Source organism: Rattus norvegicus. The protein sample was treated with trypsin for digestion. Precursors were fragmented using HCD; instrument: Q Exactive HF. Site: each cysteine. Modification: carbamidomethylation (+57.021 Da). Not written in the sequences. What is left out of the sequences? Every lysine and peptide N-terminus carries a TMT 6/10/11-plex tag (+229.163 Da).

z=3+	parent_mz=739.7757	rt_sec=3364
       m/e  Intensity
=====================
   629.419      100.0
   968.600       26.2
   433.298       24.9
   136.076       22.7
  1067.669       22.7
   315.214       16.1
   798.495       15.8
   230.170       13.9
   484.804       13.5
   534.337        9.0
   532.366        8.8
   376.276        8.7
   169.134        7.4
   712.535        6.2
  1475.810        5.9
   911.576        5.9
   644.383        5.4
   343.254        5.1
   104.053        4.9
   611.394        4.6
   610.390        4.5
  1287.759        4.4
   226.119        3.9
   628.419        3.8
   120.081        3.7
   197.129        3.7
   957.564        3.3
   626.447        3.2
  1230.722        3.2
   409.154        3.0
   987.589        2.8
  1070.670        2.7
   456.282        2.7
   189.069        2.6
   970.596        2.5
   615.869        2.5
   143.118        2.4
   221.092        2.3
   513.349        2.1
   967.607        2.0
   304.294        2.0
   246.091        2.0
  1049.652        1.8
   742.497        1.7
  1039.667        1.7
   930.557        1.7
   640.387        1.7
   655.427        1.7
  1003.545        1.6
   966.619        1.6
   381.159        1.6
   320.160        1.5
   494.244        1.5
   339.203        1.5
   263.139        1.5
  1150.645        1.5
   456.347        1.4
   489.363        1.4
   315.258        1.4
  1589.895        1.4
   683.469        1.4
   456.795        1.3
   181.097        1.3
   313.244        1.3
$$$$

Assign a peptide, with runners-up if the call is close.
ILGLGDLGVYGMGIPVGK - very high, 99%

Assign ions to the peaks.
y1 +K 376.276
y2 +G 433.298
y3 +V 532.366
y4 +P 629.419
y4++ 315.214
y5 +I 742.497
y7 +MG 930.557
y8 +G 987.589
y9 +Y 1150.645
b1 +I 343.254
b2 +L 456.347
b4 +GL 626.447
b5 +G 683.469
b6 +D 798.495
b7 +L 911.576
b8 +G 968.600
b9 +V 1067.669
b10 +Y 1230.722
b11 +G 1287.759
b13 +MG 1475.810
b9-H2O 1049.652
a1 315.258
a9 1039.667
internal PV-CO 169.134
internal GM 189.069
internal PV 197.129
internal YG 221.092
internal GMG 246.091
internal VY 263.139
internal GVY 320.160
internal YGMG 409.154
immonium M 104.053
immonium Y 136.076
intact tag 230.170

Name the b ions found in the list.
b1, b2, b4, b5, b6, b7, b8, b9, b10, b11 and b13.

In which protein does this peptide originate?
Malic enzyme (Me2, A0A0G2K502), residues 180 to 197.

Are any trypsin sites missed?
None.

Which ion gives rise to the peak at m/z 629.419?
The peak at m/z 629.419 is y4: the last 4 residues (PVGK), charge 1+.